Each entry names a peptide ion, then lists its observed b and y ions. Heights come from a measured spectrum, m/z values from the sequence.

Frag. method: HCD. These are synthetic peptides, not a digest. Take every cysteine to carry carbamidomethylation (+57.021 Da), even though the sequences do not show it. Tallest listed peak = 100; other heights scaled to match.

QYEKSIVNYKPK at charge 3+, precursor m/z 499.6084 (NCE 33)
147.113: 22 <y1>
244.166: 91 <y2>
268.166: 5 <y4(2+)>
292.129: 6 <b2>
325.187: 8 <y5(2+)>
372.261: 24 <y3>
374.721: 10 <y6(2+)>
421.172: 3 <b3>
431.263: 2 <y7(2+)>
474.779: 2 <y8(2+)>
535.324: 37 <y4>
538.827: 11 <y9(2+)>
549.267: 2 <b4>
603.348: 11 <y10(2+)>
636.299: 4 <b5>
649.367: 100 <y5>
675.856: 5 <b11(2+)>
684.880: 8 <y11(2+)>
748.435: 39 <y6>
848.451: 2 <b7>
861.519: 5 <y7>
948.551: 10 <y8>
1076.646: 1 <y9>

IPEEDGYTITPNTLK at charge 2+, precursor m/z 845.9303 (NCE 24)
147.113: 3 <y1>
211.144: 5 <b2>
260.197: 1 <y2>
340.187: 5 <b3>
361.245: 2 <y3>
469.229: 6 <b4>
572.340: 20 <y5>
584.256: 7 <b5>
641.278: 2 <b6>
673.388: 19 <y6>
740.862: 1 <y13(2+)>
786.472: 8 <y7>
789.388: 100 <y14(2+)>
804.341: 4 <b7>
887.520: 19 <y8>
905.389: 5 <b8>
1018.473: 5 <b9>
1050.583: 5 <y9>
1107.604: 11 <y10>
1119.520: 8 <b10>
1222.631: 10 <y11>
1351.674: 11 <y12>
1431.664: 2 <b13>
1480.717: 9 <y13>
1577.769: 2 <y14>

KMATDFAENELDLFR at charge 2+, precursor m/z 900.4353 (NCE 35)
175.119: 78 <y1>
260.143: 12 <b2>
322.187: 16 <y2>
331.180: 28 <b3>
432.228: 10 <b4>
435.271: 100 <y3>
547.254: 34 <b5>
550.298: 16 <y4>
663.382: 33 <y5>
792.425: 17 <y6>
906.468: 57 <y7>
1035.510: 55 <y8>
1106.548: 78 <y9>
1253.616: 76 <y10>
1368.643: 34 <y11>
1469.691: 21 <y12>
1540.728: 16 <y13>

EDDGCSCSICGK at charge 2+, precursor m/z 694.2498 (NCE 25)
147.113: 5 <y1>
204.134: 49 <y2>
245.077: 10 <b2>
360.104: 6 <b3>
364.165: 87 <y3>
417.125: 4 <b4>
477.249: 18 <y4>
486.191: 10 <y8(2+)>
514.702: 7 <y9(2+)>
564.281: 43 <y5>
572.215: 14 <y10(2+)>
577.156: 9 <b5>
629.728: 5 <y11(2+)>
664.188: 3 <b6>
724.312: 42 <y6>
811.344: 100 <y7>
824.219: 3 <b7>
911.251: 2 <b8>
971.374: 21 <y8>
1024.335: 4 <b9>
1028.396: 25 <y9>
1143.423: 22 <y10>
1184.365: 4 <b10>
1258.450: 2 <y11>

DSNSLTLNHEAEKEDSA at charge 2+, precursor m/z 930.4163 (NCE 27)
177.087: 7 <y2>
203.066: 7 <b2>
292.114: 2 <y3>
317.109: 7 <b3>
404.141: 29 <b4>
421.157: 8 <y4>
517.225: 9 <b5>
549.251: 32 <y5>
565.241: 2 <y10(2+)>
618.273: 12 <b6>
656.294: 2 <b12(2+)>
672.307: 12 <y12(2+)>
678.294: 14 <y6>
720.342: 6 <b13(2+)>
728.849: 8 <y13(2+)>
731.357: 4 <b7>
749.331: 17 <y7>
772.365: 19 <y14(2+)>
784.863: 67 <b14(2+)>
829.387: 16 <y15(2+)>
842.376: 100 <b15(2+)>
845.400: 4 <b8>
872.903: 40 <y16(2+)>
878.374: 19 <y8>
885.892: 41 <b16(2+)>
982.459: 9 <b9>
1015.433: 20 <y9>
1111.501: 17 <b10>
1129.476: 25 <y10>
1182.539: 13 <b11>
1242.560: 15 <y11>
1311.581: 19 <b12>
1343.607: 20 <y12>
1439.676: 4 <b13>
1456.691: 3 <y13>

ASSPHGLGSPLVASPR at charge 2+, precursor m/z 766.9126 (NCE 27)
359.204: 6 <y3>
430.241: 12 <y4>
480.220: 25 <b5>
537.242: 12 <b6>
595.836: 38 <y12(2+)>
644.362: 100 <y13(2+)>
650.326: 31 <b7>
687.878: 25 <y14(2+)>
707.347: 6 <b8>
731.394: 6 <y15(2+)>
739.446: 25 <y7>
794.379: 12 <b9>
826.478: 12 <y8>
883.500: 69 <y9>
996.584: 19 <y10>
1053.605: 56 <y11>
1190.664: 12 <y12>

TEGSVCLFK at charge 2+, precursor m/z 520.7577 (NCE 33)
147.113: 15 <y1>
231.098: 47 <b2>
288.119: 5 <b3>
294.181: 20 <y2>
333.686: 1 <y5(2+)>
375.151: 1 <b4>
407.265: 12 <y3>
567.296: 23 <y4>
666.364: 10 <y5>
753.396: 11 <y6>
810.418: 100 <y7>
939.460: 10 <y8>

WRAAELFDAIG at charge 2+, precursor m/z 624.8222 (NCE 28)
189.123: 27 <y2>
260.160: 2 <y3>
343.188: 2 <b2>
364.198: 2 <b6(2+)>
437.732: 7 <b7(2+)>
485.262: 3 <b4>
495.246: 70 <b8(2+)>
522.256: 3 <y5>
530.764: 33 <b9(2+)>
587.306: 2 <b10(2+)>
614.305: 7 <b5>
727.389: 16 <b6>
874.457: 9 <b7>
989.484: 28 <b8>
1060.521: 100 <b9>

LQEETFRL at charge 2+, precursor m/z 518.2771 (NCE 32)
132.102: 2 <y1>
242.150: 22 <b2>
288.203: 5 <y2>
371.193: 3 <b3>
435.271: 7 <y3>
452.730: 24 <b7(2+)>
461.735: 1 <y7(2+)>
536.319: 16 <y4>
665.362: 25 <y5>
794.404: 100 <y6>
904.452: 2 <b7>
922.463: 14 <y7>

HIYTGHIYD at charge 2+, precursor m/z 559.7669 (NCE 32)
251.150: 32 <b2>
297.108: 16 <y2>
355.174: 100 <b6(2+)>
411.716: 23 <b7(2+)>
414.214: 5 <b3>
493.248: 3 <b8(2+)>
515.261: 2 <b4>
547.251: 3 <y4>
572.283: 65 <b5>
604.273: 3 <y5>
705.320: 3 <y6>
709.342: 55 <b6>
822.426: 7 <b7>
868.384: 15 <y7>
981.468: 5 <y8>

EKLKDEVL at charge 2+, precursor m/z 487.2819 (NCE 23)
132.102: 100 <y1>
231.170: 20 <y2>
371.229: 10 <b3>
421.735: 65 <b7(2+)>
422.761: 30 <y7(2+)>
499.324: 5 <b4>
603.335: 25 <y5>
614.351: 10 <b5>
716.419: 80 <y6>
743.393: 20 <b6>
842.462: 70 <b7>